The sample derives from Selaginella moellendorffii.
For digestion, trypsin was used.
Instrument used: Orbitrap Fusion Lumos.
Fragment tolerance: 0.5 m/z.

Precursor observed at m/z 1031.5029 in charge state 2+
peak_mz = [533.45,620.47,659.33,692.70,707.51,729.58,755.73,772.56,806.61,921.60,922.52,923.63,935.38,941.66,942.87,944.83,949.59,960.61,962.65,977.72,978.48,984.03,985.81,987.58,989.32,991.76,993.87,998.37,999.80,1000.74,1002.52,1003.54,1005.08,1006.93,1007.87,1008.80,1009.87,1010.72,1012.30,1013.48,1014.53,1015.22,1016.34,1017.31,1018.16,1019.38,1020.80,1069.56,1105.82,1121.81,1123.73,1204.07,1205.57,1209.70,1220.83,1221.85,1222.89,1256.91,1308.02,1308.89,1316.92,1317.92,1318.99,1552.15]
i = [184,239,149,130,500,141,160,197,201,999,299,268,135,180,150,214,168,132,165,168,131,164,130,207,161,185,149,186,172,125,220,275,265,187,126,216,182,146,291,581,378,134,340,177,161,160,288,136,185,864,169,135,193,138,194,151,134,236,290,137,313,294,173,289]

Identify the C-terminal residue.
R = arginine.

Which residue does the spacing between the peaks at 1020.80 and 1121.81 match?
gap=101.01; residue=threonine (T); residue mass=101.05

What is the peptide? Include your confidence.
SPVNLDESVTVDVSSPSSSR
Conf.: firm

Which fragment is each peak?
533.45,y5
620.47,y6
707.51,y7
806.61,y8
921.60,y9
922.52,y9 M+1
941.66,b9
1020.80,y10
1121.81,y11
1123.73,b11-18
1220.83,y12
1221.85,y12 M+1
1256.91,b12

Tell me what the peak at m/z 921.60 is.
m/z: 921.60 | Ion: y9 | Description: the last 9 residues (DVSSPSSSR), charge 1+

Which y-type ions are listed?
y5, y6, y7, y8, y9, y10, y11 and y12.